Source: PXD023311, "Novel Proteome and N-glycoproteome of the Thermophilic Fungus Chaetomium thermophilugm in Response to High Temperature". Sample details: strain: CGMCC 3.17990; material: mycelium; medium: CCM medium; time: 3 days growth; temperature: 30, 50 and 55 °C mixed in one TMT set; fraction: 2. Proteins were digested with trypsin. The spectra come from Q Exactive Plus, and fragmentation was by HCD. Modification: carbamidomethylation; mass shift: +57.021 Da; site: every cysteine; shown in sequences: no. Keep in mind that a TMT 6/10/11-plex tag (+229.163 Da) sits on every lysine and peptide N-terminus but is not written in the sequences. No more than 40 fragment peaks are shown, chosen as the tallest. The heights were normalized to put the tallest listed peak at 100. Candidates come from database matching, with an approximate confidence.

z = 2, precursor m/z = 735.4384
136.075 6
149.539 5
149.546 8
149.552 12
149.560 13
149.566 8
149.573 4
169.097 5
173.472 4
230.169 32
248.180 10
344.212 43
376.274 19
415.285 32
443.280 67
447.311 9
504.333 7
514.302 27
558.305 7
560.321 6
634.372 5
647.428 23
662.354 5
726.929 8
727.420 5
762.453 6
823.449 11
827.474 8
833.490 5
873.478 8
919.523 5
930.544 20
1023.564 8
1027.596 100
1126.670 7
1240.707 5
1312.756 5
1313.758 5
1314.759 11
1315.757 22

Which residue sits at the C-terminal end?
Lysine, symbol K.

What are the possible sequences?
NVPPADSIAK
ID confidence: 0.99

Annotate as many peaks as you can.
1027.60 -> y8, 443.28 -> b2, 344.21 -> b1, 415.29 -> a2, 230.17 -> whole tag, 514.30 -> y8^2, 647.43 -> y4, 930.54 -> y7, 376.27 -> y1, 823.45 -> b6, 447.31 -> y2, 726.93 -> prec-NH3^2, 1023.56 -> b8, 1126.67 -> y9, 762.45 -> y5, 169.10 -> int. PA, 833.49 -> y6

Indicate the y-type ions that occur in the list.
y1, y2, y4, y5, y6, y7, y8 and y9.

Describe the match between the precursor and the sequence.
The mass error is -2.2 ppm, as the calculated m/z is 735.4400.

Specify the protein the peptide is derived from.
SCP / tpx-1 / ag5 / PR-1 / sc7 family of extracellular domain-containing protein (CTHT_0010960, G0S0R4, Chaetomium thermophilum), residues 225 to 234.